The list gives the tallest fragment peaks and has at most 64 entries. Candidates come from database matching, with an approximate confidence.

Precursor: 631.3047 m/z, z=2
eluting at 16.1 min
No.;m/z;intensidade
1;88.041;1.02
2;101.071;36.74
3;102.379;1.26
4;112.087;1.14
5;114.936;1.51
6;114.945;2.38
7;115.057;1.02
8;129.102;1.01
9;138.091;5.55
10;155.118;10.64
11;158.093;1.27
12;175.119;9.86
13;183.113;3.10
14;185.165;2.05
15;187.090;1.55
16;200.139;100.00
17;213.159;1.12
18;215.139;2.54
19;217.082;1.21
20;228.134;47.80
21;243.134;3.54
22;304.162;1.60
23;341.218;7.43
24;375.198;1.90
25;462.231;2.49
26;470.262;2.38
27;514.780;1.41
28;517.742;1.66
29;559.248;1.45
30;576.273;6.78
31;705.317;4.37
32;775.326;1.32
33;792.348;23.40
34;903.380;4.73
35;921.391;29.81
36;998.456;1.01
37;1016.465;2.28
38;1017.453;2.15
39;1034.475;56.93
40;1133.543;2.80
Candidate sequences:
* (cam)-AVIESENSAER (likely)
Measured neutral mass: 1260.595 Da
Peak assignments:
m/z 101.071: a1
m/z 112.087: imm(R-17)
m/z 158.093: y1-17
m/z 175.119: y1
m/z 185.165: internal VI-28
m/z 200.139: a2
m/z 213.159: internal VI
m/z 215.139: internal IE-28
m/z 217.082: internal ES
m/z 228.134: b2
m/z 243.134: internal IE
m/z 304.162: y2
m/z 341.218: b3
m/z 375.198: y3
m/z 462.231: y4
m/z 470.262: b4
m/z 517.742: y9^2
m/z 559.248: y5-17
m/z 576.273: y5
m/z 705.317: y6
m/z 775.326: y7-17
m/z 792.348: y7
m/z 903.380: y8-18
m/z 921.391: y8
m/z 1016.465: y9-18
m/z 1017.453: y9-17
m/z 1034.475: y9
m/z 1133.543: y10

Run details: Cleaved with trypsin. Tandem mass spectra were obtained by HCD.